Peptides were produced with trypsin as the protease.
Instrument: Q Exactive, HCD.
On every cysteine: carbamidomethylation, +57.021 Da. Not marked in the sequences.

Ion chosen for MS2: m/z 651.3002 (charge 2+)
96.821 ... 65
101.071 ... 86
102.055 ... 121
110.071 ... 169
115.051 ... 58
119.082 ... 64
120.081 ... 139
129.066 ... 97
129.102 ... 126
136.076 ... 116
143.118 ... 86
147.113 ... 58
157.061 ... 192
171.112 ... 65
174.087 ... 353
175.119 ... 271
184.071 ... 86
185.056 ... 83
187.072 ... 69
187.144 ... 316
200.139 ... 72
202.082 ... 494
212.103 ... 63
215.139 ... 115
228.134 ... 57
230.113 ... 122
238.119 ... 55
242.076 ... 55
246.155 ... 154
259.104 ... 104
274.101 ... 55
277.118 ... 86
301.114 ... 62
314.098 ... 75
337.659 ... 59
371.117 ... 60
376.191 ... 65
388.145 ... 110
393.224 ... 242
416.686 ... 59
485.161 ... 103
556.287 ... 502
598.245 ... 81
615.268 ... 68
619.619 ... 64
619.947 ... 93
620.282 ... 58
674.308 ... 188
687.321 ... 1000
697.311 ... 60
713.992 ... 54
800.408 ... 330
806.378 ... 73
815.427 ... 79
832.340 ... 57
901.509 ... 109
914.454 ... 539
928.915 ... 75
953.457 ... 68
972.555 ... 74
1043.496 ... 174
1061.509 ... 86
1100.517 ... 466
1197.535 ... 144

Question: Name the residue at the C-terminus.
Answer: That is arginine (R).

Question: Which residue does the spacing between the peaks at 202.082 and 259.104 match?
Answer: The gap equals 57.022 and corresponds to glycine (G), which has a residue mass of 57.021.

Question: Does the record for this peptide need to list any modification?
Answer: No, none.

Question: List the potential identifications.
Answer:
1) NSGENIMYFAR: 99%

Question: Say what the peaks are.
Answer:
102.06  immonium E
120.08  immonium F
136.08  immonium Y
174.09  a2
175.12  y1
184.07  b2-H2O
185.06  b2-NH3
187.07  int GE
200.14  int NI-CO
202.08  b2
228.13  int NI
242.08  b3-NH3
246.16  y2
259.10  b3
274.10  int SGE
301.11  int GEN
371.12  b4-NH3
388.15  b4
393.22  y3
485.16  b5-NH3
556.29  y4
598.25  b6-NH3
615.27  b6
687.32  y5
800.41  y6
914.45  y7
1043.50  y8
1100.52  y9

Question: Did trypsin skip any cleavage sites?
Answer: The peptide contains none.

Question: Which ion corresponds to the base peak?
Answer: The ion y5 accounts for m/z 687.321: the last 5 residues (MYFAR), charge 1+.